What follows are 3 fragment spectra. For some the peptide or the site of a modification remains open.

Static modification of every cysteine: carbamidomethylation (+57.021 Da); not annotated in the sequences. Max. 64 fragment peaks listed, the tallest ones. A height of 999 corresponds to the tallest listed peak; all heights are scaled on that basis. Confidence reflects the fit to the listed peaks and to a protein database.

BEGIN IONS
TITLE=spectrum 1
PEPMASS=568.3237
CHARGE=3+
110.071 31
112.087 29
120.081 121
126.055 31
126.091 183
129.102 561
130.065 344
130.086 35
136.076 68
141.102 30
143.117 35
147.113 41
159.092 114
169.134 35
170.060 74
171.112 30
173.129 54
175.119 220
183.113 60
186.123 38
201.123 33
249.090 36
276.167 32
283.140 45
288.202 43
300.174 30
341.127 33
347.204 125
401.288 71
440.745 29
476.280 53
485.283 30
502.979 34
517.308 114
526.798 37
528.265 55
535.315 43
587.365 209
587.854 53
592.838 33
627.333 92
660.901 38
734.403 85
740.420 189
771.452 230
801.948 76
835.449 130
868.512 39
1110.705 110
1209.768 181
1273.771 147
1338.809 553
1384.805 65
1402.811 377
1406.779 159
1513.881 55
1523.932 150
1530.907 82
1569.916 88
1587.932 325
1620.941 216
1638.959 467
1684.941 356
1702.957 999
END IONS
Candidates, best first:
* NGKEVLK(gg)TMWLLR with an M+1 precursor [secure, 99%]
PTMs: a diglycine remnant of ubiquitin on K7; Formula: C76H128N22O20S; Theoretical neutral mass: 1700.9396 Da; Share of listed intensity explained: 24%; Protein match: Avidin (AVD, P02701)
Explained peaks: {"175.119": "y1", "288.202": "y2", "401.288": "y3", "587.365": "y4", "587.854": "y8^2", "1273.771": "y9", "1402.811": "y10", "1530.907": "y11", "1587.932": "y12", "300.174": "b3", "528.265": "b5", "1384.805": "y10-H2O", "1513.881": "y11-NH3", "1569.916": "y12-H2O", "283.140": "b3-NH3", "112.087": "immonium R-NH3", "159.092": "immonium W"}

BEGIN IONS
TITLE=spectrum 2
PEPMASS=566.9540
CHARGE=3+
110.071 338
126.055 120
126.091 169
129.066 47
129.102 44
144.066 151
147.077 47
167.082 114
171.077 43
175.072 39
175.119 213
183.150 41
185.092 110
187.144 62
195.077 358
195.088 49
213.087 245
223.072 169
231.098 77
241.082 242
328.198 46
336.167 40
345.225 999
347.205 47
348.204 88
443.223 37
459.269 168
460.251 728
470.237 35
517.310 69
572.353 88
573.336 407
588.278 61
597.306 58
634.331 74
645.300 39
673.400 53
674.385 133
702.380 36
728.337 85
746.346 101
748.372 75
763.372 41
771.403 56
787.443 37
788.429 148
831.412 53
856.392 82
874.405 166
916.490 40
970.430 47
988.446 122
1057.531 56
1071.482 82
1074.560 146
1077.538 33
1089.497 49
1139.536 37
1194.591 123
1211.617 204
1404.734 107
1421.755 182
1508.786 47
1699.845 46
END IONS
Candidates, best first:
* RRM(ox)HDLNDALDGLR with an M+1 precursor [probable, 95%]
PTMs: oxidation on M3; Formula: C68H116N26O23S; Theoretical neutral mass: 1696.8427 Da; Share of listed intensity explained: 36%; Protein match: Class E basic helix-loop-helix protein 23 (BHLHE23, Q8NDY6)
Explained peaks: {"175.119": "y1", "345.225": "y3", "573.336": "y5", "460.251": "b3", "597.306": "b4", "470.237": "b7^2", "328.198": "y3-NH3", "443.223": "b3-NH3", "110.071": "immonium H"}

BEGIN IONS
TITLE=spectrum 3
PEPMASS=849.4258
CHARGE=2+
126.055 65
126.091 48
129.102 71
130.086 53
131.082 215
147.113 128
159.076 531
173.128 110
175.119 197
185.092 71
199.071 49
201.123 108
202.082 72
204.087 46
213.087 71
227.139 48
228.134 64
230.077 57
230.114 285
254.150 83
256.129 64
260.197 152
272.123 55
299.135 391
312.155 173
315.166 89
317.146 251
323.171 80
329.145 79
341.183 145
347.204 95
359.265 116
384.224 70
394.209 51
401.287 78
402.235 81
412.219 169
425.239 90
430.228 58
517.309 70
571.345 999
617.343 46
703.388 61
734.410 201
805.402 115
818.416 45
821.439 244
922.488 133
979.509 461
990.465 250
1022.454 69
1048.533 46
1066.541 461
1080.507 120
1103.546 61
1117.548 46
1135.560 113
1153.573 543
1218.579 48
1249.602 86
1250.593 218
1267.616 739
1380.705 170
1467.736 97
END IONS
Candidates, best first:
* KTHK(gg)ANASNSPEGNK with an M+1 precursor [uncertain, 45%]
* K(gg)THKANASNSPEGNK with an M+1 precursor [outside chance, 30%]
* KTHKANASNSPEGNK(gg) with an M+1 precursor [outside chance, 5%]
* GSPGLASGSVGQSPNSAPK [outside chance, 5%]
Explained peaks (top candidate): {"147.113": "y1", "1066.541": "b9", "1153.573": "b10", "129.102": "y1-H2O", "130.086": "y1-NH3", "1048.533": "b9-H2O", "1135.560": "b10-H2O"}

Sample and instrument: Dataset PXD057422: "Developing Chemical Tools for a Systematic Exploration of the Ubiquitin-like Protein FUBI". Sample: Homo sapiens. Experimental condition: strain: HEK293T; material: cell lysate pulldown; extract: neutravidin affinity pulldown. enzyme=trypsin. The experiment used Orbitrap Exploris 480 as its mass spectrometer. Fragment peaks have been charge-reduced to 1+ wherever their charge could be determined.